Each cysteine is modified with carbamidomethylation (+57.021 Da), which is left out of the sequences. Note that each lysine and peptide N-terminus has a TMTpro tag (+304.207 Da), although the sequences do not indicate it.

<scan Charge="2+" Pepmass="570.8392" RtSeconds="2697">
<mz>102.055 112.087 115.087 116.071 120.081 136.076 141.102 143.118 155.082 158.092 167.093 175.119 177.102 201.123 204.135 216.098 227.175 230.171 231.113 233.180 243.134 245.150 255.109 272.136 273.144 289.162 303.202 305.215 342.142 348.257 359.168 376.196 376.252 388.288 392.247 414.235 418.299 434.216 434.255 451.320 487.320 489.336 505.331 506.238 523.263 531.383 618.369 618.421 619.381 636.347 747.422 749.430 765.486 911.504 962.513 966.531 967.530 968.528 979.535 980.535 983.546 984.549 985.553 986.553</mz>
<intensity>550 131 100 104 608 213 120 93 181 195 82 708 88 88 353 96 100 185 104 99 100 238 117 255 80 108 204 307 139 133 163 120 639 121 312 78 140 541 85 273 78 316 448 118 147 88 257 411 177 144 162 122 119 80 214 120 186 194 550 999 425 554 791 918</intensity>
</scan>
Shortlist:
  SILFSNR | 0.99
Modifications: only the fixed ones
Molecular formula: C45[13C]7H86N12[15N]2O14
Monoisotopic mass: 1139.6623 Da
Explained intensity: 28%
Bond coverage: 6 of 6
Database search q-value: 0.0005
Protein: Tetratricopeptide repeat protein 1 (TTC1, Q99614)
Location: 155-161
Taxon: Homo sapiens
Measured neutral mass: 1139.664 Da
Fragment assignments: 112.087 = imm. R-NH3, 120.081 = imm. F, 158.092 = y1-NH3, 175.119 = y1, 272.136 = y2-NH3, 289.162 = y2, 305.215 = cleaved tag, 359.168 = y3-NH3, 376.196 = y3, 392.247 = b1, 487.320 = b2-H2O, 505.331 = b2, 506.238 = y4-NH3, 523.263 = y4, 618.421 = b3, 636.347 = y5, 749.430 = y6, 765.486 = b4

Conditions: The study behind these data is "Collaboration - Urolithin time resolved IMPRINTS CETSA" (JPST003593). Material from Homo sapiens was analysed. Proteins were digested with trypsin. Measured on Q Exactive (HCD).